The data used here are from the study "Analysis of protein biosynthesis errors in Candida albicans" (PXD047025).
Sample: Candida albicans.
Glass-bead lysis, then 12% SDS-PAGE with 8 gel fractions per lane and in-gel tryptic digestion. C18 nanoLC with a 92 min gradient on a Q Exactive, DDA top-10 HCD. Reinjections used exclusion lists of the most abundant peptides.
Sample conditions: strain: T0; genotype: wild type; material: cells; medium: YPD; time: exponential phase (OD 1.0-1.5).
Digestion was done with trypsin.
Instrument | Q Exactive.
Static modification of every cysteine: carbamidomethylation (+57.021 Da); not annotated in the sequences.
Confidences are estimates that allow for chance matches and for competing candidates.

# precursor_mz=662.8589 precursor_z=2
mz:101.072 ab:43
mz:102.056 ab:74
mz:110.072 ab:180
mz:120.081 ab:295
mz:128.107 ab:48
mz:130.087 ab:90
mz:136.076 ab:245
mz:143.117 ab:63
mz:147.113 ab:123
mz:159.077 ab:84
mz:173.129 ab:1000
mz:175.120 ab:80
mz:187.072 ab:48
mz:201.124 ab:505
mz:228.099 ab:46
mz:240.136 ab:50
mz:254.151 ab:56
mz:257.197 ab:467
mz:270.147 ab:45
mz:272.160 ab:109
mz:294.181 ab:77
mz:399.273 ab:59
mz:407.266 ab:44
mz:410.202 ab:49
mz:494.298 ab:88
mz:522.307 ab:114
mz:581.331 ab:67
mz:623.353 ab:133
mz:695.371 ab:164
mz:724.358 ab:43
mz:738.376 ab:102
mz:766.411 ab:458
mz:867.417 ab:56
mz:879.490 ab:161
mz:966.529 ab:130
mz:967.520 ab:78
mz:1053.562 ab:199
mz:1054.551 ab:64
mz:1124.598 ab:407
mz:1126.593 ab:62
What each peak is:
mz,ion
147.113,y1
294.181,y2
407.266,y3
494.298,y4
581.331,y5
695.371,y6
766.411,y7
879.490,y8
966.529,y9
1053.562,y10
1124.598,y11
201.124,b2
272.160,b3
130.087,y1-NH3
254.151,b3-H2O
173.129,a2
159.077,internal AS
120.081,imm(F)
Sequences that fit:
1. SIASSIANSSLFK | secure
Formula: C58H97N15O20
Calculated monoisotopic mass: 1323.7034 Da
Precursor error: -0.1 ppm
Bond coverage: 11 of 12
Order not fixed by the main ion series: S1-I2